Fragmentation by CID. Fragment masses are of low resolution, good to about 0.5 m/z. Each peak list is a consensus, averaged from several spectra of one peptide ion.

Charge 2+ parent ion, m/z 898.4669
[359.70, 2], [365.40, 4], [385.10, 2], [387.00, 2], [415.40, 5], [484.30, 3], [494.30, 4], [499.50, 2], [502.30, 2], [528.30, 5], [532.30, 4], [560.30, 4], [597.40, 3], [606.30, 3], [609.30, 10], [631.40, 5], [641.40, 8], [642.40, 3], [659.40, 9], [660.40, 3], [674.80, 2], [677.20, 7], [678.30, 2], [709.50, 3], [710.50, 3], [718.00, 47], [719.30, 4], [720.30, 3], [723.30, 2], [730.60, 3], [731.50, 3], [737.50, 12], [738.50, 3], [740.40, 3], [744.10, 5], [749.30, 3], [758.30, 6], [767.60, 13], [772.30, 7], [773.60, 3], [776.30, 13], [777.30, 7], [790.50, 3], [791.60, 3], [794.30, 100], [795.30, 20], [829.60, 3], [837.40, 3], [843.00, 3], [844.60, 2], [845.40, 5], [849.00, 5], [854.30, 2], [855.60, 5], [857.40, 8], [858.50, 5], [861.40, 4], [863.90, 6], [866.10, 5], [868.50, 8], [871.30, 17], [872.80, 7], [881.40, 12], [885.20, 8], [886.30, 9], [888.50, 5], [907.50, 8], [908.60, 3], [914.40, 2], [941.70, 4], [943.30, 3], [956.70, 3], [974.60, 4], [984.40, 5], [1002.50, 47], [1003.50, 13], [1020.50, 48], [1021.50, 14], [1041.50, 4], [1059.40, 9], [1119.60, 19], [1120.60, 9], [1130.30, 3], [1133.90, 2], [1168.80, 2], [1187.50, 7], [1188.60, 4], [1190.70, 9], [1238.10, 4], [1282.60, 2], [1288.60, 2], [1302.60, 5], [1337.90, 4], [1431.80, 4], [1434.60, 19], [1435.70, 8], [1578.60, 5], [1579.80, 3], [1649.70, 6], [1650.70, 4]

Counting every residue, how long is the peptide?
Length: 16 residues.

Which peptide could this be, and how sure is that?
FDVPFAVILGQDEFAK (0.99)

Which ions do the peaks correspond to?
y4 at 494.30, b5 at 606.30, y5 at 609.30, b6-H2O at 659.40, b6-H2O 13C at 660.40, b6 at 677.20, b6 13C at 678.30, y13(2+) at 718.00, y6-H2O at 719.30, y6 at 737.50, y6 13C at 738.50, y14(2+) at 767.60, b7 at 776.30, y7 at 794.30, y7 13C at 795.30, b8-H2O at 871.30, y8 at 907.50, y8 13C at 908.60, b9 at 1002.50, b9 13C at 1003.50, y9 at 1020.50, y9 13C at 1021.50, b10-H2O at 1041.50, b10 at 1059.40, y10 at 1119.60, y10 13C at 1120.60, b11 at 1187.50, b11 13C at 1188.60, y11 at 1190.70, b12 at 1302.60, b13 at 1431.80, y13 at 1434.60, y13 13C at 1435.70, b15 at 1649.70, b15 13C at 1650.70